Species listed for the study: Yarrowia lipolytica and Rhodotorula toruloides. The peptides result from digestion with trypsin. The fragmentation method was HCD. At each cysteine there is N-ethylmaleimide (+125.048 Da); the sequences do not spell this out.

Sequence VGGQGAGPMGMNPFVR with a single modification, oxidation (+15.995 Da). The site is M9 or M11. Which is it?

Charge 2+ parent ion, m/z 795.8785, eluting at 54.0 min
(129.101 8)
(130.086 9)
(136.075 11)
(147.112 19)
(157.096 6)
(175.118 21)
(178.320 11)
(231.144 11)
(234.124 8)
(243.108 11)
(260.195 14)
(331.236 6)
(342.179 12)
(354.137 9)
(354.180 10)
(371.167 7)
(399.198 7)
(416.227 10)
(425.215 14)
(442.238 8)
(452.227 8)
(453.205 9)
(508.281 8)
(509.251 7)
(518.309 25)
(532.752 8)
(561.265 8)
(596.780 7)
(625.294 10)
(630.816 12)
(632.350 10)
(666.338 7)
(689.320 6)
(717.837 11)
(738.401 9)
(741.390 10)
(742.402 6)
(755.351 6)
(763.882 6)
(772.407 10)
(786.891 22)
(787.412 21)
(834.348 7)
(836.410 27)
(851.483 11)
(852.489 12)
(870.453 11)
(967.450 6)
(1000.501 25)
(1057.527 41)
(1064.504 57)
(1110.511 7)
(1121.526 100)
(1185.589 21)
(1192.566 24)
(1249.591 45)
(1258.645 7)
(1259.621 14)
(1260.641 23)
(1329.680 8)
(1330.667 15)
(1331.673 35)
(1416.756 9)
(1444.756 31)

Take b9 at 755.351 and y7 at 836.410: this evidence fits M11 and not M9. Modification site M11, peptide VGGQGAGPMGM(+15.99)NPFVR.

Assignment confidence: 0.98
Assigned peaks: 129.10 = a2; 157.10 = b2; 175.12 = y1; 243.11 = GGQ internal; 342.18 = b4; 399.20 = b5; 452.23 = b6-18; 453.21 = b6-17; 509.25 = b7-18; 518.31 = y4; 532.75 = y9^2; 561.27 = y10^2; 596.78 = y11^2; 625.29 = y12^2; 632.35 = y5; 689.32 = y13^2; 717.84 = y14^2; 755.35 = b9; 763.88 = parent-64^2; 772.41 = y7-64; 836.41 = y7; 967.45 = y8; 1000.50 = y9-64; 1057.53 = y10-64; 1064.50 = y9; 1121.53 = y10; 1185.59 = y12-64; 1192.57 = y11; 1249.59 = y12